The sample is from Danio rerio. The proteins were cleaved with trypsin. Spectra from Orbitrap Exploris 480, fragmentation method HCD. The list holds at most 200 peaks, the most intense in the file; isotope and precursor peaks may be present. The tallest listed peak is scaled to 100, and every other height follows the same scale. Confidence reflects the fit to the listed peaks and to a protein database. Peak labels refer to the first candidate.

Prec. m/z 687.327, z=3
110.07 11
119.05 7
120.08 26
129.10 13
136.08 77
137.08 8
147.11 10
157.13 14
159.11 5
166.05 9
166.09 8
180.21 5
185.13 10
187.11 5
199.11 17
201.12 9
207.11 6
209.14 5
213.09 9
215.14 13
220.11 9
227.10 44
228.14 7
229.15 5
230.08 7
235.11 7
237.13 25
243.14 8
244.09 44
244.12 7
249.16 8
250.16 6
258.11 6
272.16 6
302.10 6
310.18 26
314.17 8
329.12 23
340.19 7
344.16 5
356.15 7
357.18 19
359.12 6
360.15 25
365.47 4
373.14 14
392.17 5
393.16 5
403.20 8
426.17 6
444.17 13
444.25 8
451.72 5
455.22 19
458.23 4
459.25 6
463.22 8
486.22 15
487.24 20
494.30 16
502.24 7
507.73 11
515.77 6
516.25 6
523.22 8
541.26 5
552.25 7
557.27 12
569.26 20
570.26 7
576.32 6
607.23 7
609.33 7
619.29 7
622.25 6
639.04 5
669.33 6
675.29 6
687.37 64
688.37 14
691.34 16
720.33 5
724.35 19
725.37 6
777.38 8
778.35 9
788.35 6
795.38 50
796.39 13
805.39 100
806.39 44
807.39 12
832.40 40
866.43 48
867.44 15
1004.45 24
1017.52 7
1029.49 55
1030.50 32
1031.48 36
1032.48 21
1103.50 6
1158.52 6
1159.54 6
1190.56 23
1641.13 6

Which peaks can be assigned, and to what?
147.11 = y1; 310.18 = y2; 494.30 = y4; 609.33 = y5; 724.35 = y6; 795.38 = y7; 866.43 = y8; 1029.49 = y9; 1158.52 = y10; 237.13 = b2; 463.22 = b4; 576.32 = b5; 691.34 = b6; 805.39 = b7; 403.20 = b7^2; 451.72 = b8^2; 1031.48 = b9; 516.25 = b9^2; 129.10 = y1-H2O; 777.38 = y7-H2O; 778.35 = y7-NH3; 619.29 = y11-H2O^2; 788.35 = b7-NH3; 507.73 = b9-NH3^2; 209.14 = a2; 157.13 = int. AI-CO; 185.13 = int. AI; 199.11 = int. PE-CO; 207.11 = int. YA-CO; 215.14 = int. EI-CO; 227.10 = int. PE; 230.08 = int. DN; 235.11 = int. YA; 243.14 = int. EI; 258.11 = int. AAD; 302.10 = int. ADD; 340.19 = int. PEI; 373.14 = int. AADD; 455.22 = int. PEID; 569.26 = int. PEIDN; 110.07 = immonium H; 136.08 = immonium Y; 137.08 = immonium Y+i; 796.39 = y7+i; 806.39 = b7+i; 807.39 = b7+2i; 867.44 = y8+i; 1032.48 = b9+i

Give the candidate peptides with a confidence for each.
#1 VHPEIDNPEYAADDAIYK: 0.99

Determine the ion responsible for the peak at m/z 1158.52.
It is y10 at m/z 1158.52: the last 10 residues (EYAADDAIYK), charge 1+.

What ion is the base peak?
Assignment for m/z 805.39: b7, i.e. the first 7 residues (VHPEIDN), charge 1+.